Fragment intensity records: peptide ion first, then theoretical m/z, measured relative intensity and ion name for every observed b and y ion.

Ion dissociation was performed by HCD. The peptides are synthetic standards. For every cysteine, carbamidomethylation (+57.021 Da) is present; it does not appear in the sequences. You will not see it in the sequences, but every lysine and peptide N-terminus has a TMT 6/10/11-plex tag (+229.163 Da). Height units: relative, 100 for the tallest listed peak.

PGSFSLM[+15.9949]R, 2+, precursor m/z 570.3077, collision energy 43
175.119 / 100 (y1); 327.223 / 2 (b1); 384.244 / 13 (b2); 435.238 / 2 (y3); 471.276 / 35 (b3); 618.345 / 39 (b4); 705.377 / 66 (b5); 818.461 / 18 (b6)

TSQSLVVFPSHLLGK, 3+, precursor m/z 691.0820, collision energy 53
331.218 / 17 (b1); 376.276 / 15 (y1); 418.250 / 18 (b2); 433.297 / 41 (y2); 546.308 / 38 (b3); 546.381 / 31 (y3); 633.341 / 100 (b4); 659.465 / 14 (y4); 746.425 / 64 (b5); 845.493 / 30 (b6)
883.556 / 1 (y6); 944.561 / 7 (b7)

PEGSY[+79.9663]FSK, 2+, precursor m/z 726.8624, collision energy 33
376.276 / 62 (y1); 456.266 / 100 (b2); 463.308 / 21 (y2); 513.287 / 17 (b3); 600.319 / 12 (b4); 610.376 / 17 (y3); 843.349 / 8 (b5); 853.406 / 8 (y4); 940.438 / 14 (y5); 990.417 / 7 (b6)
997.459 / 61 (y6); 1077.449 / 10 (b7)

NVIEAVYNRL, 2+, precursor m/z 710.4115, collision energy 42
288.203 / 9 (y2); 344.213 / 100 (b1); 402.246 / 7 (y3); 443.282 / 65 (b2); 556.366 / 30 (b3); 565.309 / 7 (y4); 644.864 / 5 (b9 2+); 664.378 / 4 (y5); 685.408 / 57 (b4); 735.415 / 21 (y6)
756.445 / 59 (b5); 855.514 / 25 (b6); 864.457 / 19 (y7); 977.541 / 11 (y8); 1018.577 / 3 (b7); 1076.610 / 6 (y9); 1132.620 / 5 (b8)

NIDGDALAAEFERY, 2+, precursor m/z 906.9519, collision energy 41
182.081 / 5 (y1); 338.182 / 39 (y2); 344.213 / 100 (b1); 457.297 / 23 (b2); 467.225 / 6 (y3); 572.324 / 58 (b3); 614.293 / 30 (y4); 629.346 / 7 (b4); 744.373 / 74 (b5); 814.373 / 11 (y6)
815.410 / 73 (b6); 816.415 / 3 (b13 2+); 885.410 / 9 (y7); 928.494 / 26 (b7); 998.494 / 7 (y8); 999.531 / 18 (b8); 1069.531 / 53 (y9); 1070.568 / 11 (b9); 1184.558 / 3 (y10); 1199.611 / 5 (b10)
1241.580 / 30 (y11); 1356.607 / 5 (y12); 1469.691 / 3 (y13); 1475.722 / 1 (b12)

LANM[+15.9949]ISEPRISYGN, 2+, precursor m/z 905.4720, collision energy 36
133.061 / 4 (y1); 190.082 / 6 (y2); 343.254 / 73 (b1); 353.146 / 4 (y3); 414.291 / 42 (b2); 528.334 / 35 (b3); 629.345 / 4 (b9 2+); 675.370 / 10 (b4); 729.403 / 2 (b11 2+); 788.454 / 8 (b5)
806.416 / 100 (y7); 875.486 / 4 (b6); 935.458 / 4 (y8); 1004.528 / 12 (b7); 1022.490 / 10 (y9); 1135.574 / 6 (y10)